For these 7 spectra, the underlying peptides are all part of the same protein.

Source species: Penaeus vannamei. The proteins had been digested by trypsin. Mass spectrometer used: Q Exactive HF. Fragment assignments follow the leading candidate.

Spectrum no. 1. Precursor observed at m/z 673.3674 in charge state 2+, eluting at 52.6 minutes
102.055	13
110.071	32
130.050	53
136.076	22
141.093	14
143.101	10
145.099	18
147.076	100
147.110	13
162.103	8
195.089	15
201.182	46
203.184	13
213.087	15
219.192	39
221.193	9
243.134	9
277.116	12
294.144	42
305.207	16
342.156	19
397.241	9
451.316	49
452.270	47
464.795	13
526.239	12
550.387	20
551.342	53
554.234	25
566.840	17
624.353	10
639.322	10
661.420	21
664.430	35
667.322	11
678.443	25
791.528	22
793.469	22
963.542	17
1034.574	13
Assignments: 147.076: y1; 294.144: y2; 452.270: b1; 551.342: b2; 664.430: b3; 793.469: b4; 130.050: y1-NH3; 277.116: y2-NH3; 963.542: b6-H2O; 1034.574: b7-H2O; 102.055: Imm-E
Assignment: [+304.2054]-FVLESTAFQ
Probability: 99%
Not ruled out: none

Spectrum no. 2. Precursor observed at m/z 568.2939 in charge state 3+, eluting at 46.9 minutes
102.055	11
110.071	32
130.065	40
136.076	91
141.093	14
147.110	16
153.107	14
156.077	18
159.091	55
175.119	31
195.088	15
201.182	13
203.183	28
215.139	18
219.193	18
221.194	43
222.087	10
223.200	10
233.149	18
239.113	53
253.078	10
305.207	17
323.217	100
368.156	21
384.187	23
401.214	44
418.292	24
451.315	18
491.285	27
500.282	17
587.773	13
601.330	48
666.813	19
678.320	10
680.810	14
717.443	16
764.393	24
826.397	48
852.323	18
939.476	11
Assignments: 175.119: y1; 401.214: y3; 500.282: y4; 601.330: y5; 764.393: y6; 826.397: b4; 384.187: y3-NH3; 102.055: Imm-E; 136.076: Imm-Y; 159.091: Imm-W
Assignment: [+304.2054]-WYGDLYTVPER
Probability: 99%
Not ruled out: none

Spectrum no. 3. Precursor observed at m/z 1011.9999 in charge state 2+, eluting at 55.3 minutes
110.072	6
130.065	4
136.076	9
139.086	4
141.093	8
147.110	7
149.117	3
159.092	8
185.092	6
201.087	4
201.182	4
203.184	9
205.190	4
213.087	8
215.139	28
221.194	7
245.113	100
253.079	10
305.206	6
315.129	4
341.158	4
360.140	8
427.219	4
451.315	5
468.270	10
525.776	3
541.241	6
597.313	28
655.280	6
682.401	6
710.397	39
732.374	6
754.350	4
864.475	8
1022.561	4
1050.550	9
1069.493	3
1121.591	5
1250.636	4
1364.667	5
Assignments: 245.113: y2; 360.140: y3; 468.270: b1; 597.313: b2; 710.397: b3; 864.475: b5; 1050.550: b6; 1121.591: b7; 1250.636: b8; 1364.667: b9; 682.401: a3; 1022.561: a6; 185.092: internal-DP-CO; 201.087: internal-AE; 213.087: internal-DP; 315.129: internal-AEN; 341.158: internal-PGW; 541.241: internal-PGWAE; 655.280: internal-PGWAEN; 136.076: Imm-Y; 159.092: Imm-W
Assignment: [+304.2054]-YELPGWAENVLSDPE
Probability: 99%
Not ruled out: none

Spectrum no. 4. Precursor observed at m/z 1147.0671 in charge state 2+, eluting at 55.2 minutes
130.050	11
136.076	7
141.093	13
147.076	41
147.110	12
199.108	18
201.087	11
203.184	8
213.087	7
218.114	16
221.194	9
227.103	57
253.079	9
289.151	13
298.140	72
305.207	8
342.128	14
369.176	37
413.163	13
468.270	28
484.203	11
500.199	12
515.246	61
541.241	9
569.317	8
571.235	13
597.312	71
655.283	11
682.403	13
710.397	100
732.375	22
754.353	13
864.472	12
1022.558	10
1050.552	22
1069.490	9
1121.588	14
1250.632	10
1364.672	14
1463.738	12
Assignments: 147.076: y1; 218.114: y2; 289.151: y3; 515.246: y5; 468.270: b1; 597.312: b2; 710.397: b3; 864.472: b5; 1050.552: b6; 1121.588: b7; 1250.632: b8; 1364.672: b9; 1463.738: b10; 130.050: y1-NH3; 201.087: y2-NH3; 569.317: a2; 682.403: a3; 1022.558: a6; 199.108: internal-PE-CO; 213.087: internal-DP; 227.103: internal-PE; 298.140: internal-PEA; 342.128: internal-DPE; 369.176: internal-PEAA; 413.163: internal-DPEA; 541.241: internal-PGWAE; 655.283: internal-PGWAEN; 136.076: Imm-Y
Assignment: [+304.2054]-YELPGWAENVLSDPEAAQ
Probability: 99%
Not ruled out: none

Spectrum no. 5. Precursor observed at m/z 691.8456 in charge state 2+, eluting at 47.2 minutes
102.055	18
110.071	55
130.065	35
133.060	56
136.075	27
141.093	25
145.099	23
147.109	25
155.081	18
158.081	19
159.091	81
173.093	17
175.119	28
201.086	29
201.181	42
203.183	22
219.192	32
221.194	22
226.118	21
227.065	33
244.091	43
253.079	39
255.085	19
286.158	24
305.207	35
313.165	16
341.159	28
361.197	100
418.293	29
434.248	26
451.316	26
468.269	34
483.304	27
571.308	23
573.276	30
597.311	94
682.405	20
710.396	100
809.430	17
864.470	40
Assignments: 133.060: y1; 468.269: b1; 597.311: b2; 710.396: b3; 864.470: b5; 244.091: y2-H2O; 682.405: a3; 341.159: internal-PGW; 102.055: Imm-E; 136.075: Imm-Y; 159.091: Imm-W; 305.207: intact tag
Assignment: [+304.2054]-YELPGWAEN
Probability: 98%
Not ruled out: none

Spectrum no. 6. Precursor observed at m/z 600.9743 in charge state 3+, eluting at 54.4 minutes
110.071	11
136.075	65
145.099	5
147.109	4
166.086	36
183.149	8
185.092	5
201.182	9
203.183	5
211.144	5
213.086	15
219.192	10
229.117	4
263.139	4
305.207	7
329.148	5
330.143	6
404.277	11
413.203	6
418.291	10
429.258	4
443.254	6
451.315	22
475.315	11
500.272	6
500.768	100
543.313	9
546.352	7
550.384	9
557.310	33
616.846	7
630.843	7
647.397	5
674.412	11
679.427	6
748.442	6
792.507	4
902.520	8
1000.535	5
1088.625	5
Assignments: 166.086: y1; 329.148: y2; 418.291: b1; 647.397: b3; 748.442: b4; 443.254: b5++; 1000.535: b6; 500.768: b6++; 557.310: b7++; 630.843: b8++; 185.092: internal-PD-CO; 213.086: internal-PD; 229.117: internal-DL; 110.071: Imm-H; 136.075: Imm-Y
Assignment: [+304.2054]-LTQTHDLFPDYF
Probability: 98%
Not ruled out: none

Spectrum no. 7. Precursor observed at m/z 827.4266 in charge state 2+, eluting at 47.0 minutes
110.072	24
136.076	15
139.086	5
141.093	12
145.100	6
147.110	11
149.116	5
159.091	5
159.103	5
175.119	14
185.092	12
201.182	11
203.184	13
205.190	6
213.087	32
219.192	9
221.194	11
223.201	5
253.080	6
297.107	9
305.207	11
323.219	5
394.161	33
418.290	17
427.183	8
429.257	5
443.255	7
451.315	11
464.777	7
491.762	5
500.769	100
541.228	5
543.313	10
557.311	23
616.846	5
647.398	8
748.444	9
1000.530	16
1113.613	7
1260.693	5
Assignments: 297.107: y2; 394.161: y3; 541.228: y4; 418.290: b1; 647.398: b3; 748.444: b4; 443.255: b5++; 1000.530: b6; 500.769: b6++; 1113.613: b7; 557.311: b7++; 1260.693: b8; 491.762: b6-H2O++; 185.092: internal-PD-CO; 213.087: internal-PD; 110.072: Imm-H; 136.076: Imm-Y
Assignment: [+304.2054]-LTQTHDLFPDY
Probability: 99%
Not ruled out: none

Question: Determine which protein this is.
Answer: Glucosylceramidase (C7M84_005259, A0A423TIA5).

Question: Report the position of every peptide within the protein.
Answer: FVLESTAFQ (94-102), YELPGWAEN (292-300), YELPGWAENVLSDPE (292-306), YELPGWAENVLSDPEAAQ (292-309), WYGDLYTVPER (318-328), LTQTHDLFPDY (329-339), LTQTHDLFPDYF (329-340).

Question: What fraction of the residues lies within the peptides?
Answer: 50 of 512 residues, which is 10%.